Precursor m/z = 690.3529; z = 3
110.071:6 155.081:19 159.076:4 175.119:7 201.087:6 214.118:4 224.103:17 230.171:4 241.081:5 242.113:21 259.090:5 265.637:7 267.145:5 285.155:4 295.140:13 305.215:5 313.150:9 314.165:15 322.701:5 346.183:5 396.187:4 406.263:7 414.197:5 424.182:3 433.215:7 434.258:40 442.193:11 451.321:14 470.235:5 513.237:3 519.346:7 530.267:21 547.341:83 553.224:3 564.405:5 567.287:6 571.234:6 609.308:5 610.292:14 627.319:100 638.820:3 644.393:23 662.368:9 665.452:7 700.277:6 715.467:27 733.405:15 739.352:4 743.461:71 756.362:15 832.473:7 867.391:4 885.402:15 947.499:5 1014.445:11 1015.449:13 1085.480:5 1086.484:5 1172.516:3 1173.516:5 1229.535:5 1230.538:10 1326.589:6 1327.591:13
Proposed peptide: [TMTpro]-ELPVPGSAEEEPPSGGGR
Certainty: very strong
Molecular formula: C82[13C]7H142N22[15N]2O32
Error: -1.4 ppm
Explained intensity: 79%
Cleavages seen: 15 of 17
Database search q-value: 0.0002
Source protein: Intron Large complex component GCFC2 (GCFC2, P16383)
Organism: Homo sapiens
Neutral mass: 2068.037 Da
Residues whose order the peaks leave open: none
Fragment assignments:
- 155.081: int. PG
- 159.076: int. SA
- 175.119: y1
- 201.087: int. AE
- 224.103: int. PGS-18
- 241.081: int. EE-18
- 242.113: int. PGS
- 259.090: int. EE
- 265.637: y6^2
- 305.215: whole tag
- 313.150: int. PGSA
- 314.165: y7^2
- 346.183: y4
- 396.187: int. PPSGG
- 406.263: a1
- 433.215: y5
- 434.258: b1
- 442.193: int. PGSAE
- 513.237: y6-17
- 519.346: a2
- 530.267: y6
- 547.341: b2
- 571.234: int. PGSAEE
- 609.308: y7-18
- 610.292: y7-17
- 627.319: y7
- 644.393: b3
- 715.467: a4
- 743.461: b4
- 756.362: y8
- 867.391: y9-18
- 885.402: y9
- 1014.445: y10
- 1015.449: y10 13C
- 1085.480: y11
- 1086.484: y11 13C
- 1172.516: y12
- 1229.535: y13
- 1326.589: y14

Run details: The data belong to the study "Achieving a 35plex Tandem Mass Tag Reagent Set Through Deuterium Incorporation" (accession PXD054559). Source species: Homo sapiens. Experimental condition: material: cells. Proteolysis was carried out with trypsin. Fragmented by HCD.